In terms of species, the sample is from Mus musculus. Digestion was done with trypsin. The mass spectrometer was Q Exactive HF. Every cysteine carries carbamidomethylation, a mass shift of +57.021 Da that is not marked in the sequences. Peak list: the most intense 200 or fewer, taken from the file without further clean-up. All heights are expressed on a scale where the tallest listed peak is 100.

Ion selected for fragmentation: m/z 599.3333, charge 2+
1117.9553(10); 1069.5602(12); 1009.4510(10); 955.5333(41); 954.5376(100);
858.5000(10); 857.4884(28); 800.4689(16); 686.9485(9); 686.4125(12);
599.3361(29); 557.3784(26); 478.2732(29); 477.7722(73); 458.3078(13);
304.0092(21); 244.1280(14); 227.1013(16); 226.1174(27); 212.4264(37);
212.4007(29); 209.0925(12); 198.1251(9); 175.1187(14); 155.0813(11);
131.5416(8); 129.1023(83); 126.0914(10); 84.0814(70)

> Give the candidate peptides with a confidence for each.
KDPGNEVK(+42.01)LR (very strong)

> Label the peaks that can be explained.
175.12 [y1+], 458.31 [y3+], 557.38 [y4+], 686.41 [y5+], 800.47 [y6+], 857.49 [y7+], 954.54 [y8+], 477.77 [y8++], 1069.56 [y9+], 244.13 [b2+], 226.12 [b2-H2O+], 227.10 [b2-NH3+], 599.34 [p++], 155.08 [PG internal], 84.08 [imm. K-NH3], 126.09 [imm. K(ac)-NH3], 478.27 [y8++ M+1], 955.53 [y8+ M+1]

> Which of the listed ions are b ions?
b2.